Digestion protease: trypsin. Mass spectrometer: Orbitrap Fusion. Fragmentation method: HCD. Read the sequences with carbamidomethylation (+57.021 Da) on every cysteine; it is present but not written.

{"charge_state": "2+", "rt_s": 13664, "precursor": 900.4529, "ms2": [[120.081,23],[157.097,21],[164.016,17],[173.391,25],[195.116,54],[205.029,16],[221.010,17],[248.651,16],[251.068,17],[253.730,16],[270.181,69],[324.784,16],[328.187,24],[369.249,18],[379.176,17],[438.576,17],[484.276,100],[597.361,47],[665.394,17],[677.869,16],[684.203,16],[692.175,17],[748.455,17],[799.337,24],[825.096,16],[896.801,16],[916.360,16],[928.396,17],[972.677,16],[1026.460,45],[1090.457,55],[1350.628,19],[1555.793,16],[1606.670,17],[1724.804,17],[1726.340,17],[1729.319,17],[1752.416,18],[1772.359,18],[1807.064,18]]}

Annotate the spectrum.
b4: 484.276
b2: 270.181
y9: 1090.457
b5: 597.361
y9-CH4SO: 1026.460
IVD internal: 328.187
y7: 799.337
immonium F: 120.081
b1: 157.097
b3: 369.249
y3: 379.176

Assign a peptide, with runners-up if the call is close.
(+43.01)-LIVDLIYQSGFEGM(+15.99)R (0.90)

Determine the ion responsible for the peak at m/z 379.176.
The peak at m/z 379.176 is y3: the last 3 residues (GMR), charge 1+.